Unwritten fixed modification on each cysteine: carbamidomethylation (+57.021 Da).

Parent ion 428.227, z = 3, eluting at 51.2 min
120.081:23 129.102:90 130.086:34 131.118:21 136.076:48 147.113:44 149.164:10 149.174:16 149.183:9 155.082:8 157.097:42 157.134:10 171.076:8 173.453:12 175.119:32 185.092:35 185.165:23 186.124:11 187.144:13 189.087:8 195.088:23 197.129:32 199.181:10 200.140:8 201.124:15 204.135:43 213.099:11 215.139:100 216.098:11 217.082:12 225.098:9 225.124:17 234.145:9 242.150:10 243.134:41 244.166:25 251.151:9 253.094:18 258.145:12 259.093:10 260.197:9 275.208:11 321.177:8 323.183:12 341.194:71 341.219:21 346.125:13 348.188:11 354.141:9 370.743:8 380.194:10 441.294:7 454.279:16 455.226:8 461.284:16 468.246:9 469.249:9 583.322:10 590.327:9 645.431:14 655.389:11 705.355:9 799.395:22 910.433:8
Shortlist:
  LELQSEEIHGK: 99%
Elemental formula: C55H91N15O20
Theoretical neutral mass: 1281.6565 Da
Share of listed intensity explained: 44%
Bond coverage: 7 of 10
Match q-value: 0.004
From protein: arsenite-transporting ATPase (arsA, D5REL5)
Location: 281-291
Interpreted peaks: 215.139 -> a_2, 129.102 -> y_1-H2O, 341.194 -> y_3, 147.113 -> y_1, 204.135 -> y_2, 243.134 -> b_2, 130.086 -> y_1-NH3, 799.395 -> y_7, 225.124 -> b_2-H2O, 454.279 -> y_4, 346.125 -> int. SEE, 323.183 -> y_3-H2O, 186.124 -> y_2-H2O, 583.322 -> y_5, 380.194 -> int. EIH, 455.226 -> y_8-H2O(2+), 910.433 -> y_8-NH3

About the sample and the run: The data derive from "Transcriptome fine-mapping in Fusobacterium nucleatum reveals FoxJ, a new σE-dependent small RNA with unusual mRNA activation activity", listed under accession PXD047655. Source organism: Fusobacterium nucleatum subsp. nucleatum ATCC 23726. Sample details: strain: ATCC 23726; material: cells; genome: NZ_CP028109.1. Protease: trypsin. The peptide ions were fragmented by HCD; the mass spectrometer was Orbitrap Fusion.